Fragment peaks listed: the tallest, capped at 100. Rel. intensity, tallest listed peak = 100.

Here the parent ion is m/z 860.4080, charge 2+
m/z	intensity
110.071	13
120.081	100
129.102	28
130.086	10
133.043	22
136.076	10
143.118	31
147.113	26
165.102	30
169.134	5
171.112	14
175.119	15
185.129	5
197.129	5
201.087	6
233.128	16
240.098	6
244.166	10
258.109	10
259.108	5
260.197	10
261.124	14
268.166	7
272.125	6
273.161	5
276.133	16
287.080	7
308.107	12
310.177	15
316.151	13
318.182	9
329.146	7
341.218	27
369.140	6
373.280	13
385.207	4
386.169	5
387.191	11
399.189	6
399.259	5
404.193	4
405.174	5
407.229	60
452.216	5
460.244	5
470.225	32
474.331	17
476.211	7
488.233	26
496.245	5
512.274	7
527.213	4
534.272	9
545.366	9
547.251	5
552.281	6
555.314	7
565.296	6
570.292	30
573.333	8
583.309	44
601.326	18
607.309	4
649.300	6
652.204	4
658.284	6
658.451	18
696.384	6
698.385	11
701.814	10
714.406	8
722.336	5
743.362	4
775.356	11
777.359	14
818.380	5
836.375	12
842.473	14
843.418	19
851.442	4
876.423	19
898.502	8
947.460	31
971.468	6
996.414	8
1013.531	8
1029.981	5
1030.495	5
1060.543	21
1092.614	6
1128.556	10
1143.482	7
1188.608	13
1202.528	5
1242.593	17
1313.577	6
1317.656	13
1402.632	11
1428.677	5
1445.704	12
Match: GIFC[+57.0215]NDDSIKYPYK (confidence 0.99)
Modifications: carbamidomethylation on C4
Chemical formula: C78H114N18O24S
Theoretical neutral mass: 1718.7974 Da
Precursor error: +2.3 ppm
Explained intensity: 37%
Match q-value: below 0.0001
Protein: Phospholipid phosphatase 1 (Plpp1, Q61469)
Position in protein: 37-50
Neutral mass: 1718.801 Da
Order taken from the database: G1-I2, S8-I9
Peak assignments: 120.08 = imm F, 129.10 = y1-18, 130.09 = y1-17, 133.04 = imm C(cam), 136.08 = imm Y, 143.12 = a2, 147.11 = y1, 171.11 = b2, 310.18 = y2, 316.15 = internal-DSI, 318.18 = b3, 407.23 = y3, 552.28 = y4-18, 570.29 = y4, 698.39 = y5, 701.81 = y11^2, 775.36 = y12^2, 898.50 = y7, 1013.53 = y8, 1128.56 = y9, 1242.59 = y10, 1313.58 = b11, 1402.63 = y11

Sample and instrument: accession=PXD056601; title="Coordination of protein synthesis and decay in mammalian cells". Sample from Mus musculus. The peptides come from proteins digested with trypsin. The measurements used Orbitrap Exploris 480 as the mass spectrometer and HCD for fragmentation.